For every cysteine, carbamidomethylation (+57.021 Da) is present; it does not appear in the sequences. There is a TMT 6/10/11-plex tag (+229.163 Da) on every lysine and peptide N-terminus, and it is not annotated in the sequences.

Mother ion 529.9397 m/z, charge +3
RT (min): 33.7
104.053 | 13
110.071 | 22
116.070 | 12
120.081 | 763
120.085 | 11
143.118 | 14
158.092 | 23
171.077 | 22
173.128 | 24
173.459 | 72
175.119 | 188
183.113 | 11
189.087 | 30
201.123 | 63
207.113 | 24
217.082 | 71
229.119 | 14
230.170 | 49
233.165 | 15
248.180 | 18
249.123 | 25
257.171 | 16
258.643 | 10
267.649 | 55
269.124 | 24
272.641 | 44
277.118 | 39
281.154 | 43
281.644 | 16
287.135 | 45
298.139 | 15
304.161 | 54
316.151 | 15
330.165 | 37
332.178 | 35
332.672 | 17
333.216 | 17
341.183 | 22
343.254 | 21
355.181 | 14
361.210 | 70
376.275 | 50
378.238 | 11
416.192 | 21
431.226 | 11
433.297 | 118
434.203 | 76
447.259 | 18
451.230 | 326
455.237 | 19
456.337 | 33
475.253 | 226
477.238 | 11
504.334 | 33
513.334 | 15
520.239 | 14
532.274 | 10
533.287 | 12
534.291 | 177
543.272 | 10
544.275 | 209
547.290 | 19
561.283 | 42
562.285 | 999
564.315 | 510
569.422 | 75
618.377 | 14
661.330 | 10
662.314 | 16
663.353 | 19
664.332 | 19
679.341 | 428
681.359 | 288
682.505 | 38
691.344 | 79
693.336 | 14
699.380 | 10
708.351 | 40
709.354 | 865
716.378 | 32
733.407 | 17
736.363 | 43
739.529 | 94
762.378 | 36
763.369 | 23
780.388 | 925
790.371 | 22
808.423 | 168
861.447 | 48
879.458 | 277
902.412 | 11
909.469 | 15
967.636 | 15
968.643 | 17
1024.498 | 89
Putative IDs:
1. MNSFVTDIFER (confidence 0.99)
Molecular formula: C68[13C]4H111N16[15N]O21S | Error: +0.4 ppm | Intensity explained: 84% | Bond coverage: 10 of 10 | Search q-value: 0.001 | Organism: Homo sapiens | Precursor neutral mass: 1586.797 Da | Stretches of unproven order: none
Peak identities: 104.053 (Imm-M), 120.081 (Imm-F), 158.092 (y1-NH3), 173.128 (int VT-CO), 175.119 (y1), 183.113 (int VT-H2O), 189.087 (int TD-CO), 201.123 (int VT), 217.082 (int TD), 229.119 (int DI), 230.170 (intact tag), 249.123 (int FE-CO), 277.118 (int FE), 287.135 (y2-NH3), 298.139 (int VTD-H2O), 304.161 (y2), 316.151 (int VTD), 330.165 (int TDI), 333.216 (a1), 361.210 (b1), 431.226 (y7-H2O^2), 434.203 (y3-NH3), 447.259 (a2), 451.230 (y3), 475.253 (b2), 477.238 (int TDIF), 534.291 (a3), 544.275 (b3-H2O), 547.290 (y4-NH3), 562.285 (b3), 564.315 (y4), 661.330 (y5-H2O), 662.314 (y5-NH3), 679.341 (y5), 681.359 (a4), 691.344 (b4-H2O), 709.354 (b4), 762.378 (y6-H2O), 763.369 (y6-NH3), 780.388 (y6), 808.423 (b5), 861.447 (y7-H2O), 879.458 (y7), 909.469 (b6), 1024.498 (b7)

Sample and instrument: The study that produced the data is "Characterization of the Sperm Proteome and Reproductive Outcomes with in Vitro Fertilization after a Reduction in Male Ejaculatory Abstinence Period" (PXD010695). Material from Homo sapiens was analysed. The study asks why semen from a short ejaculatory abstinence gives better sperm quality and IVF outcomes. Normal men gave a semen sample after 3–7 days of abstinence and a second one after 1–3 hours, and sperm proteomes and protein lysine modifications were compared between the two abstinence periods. Experimental condition: material: sperm from semen; clinical group: normal. The peptides come from proteins digested with trypsin. Tandem mass spectra were obtained on Orbitrap Fusion by means of HCD fragmentation.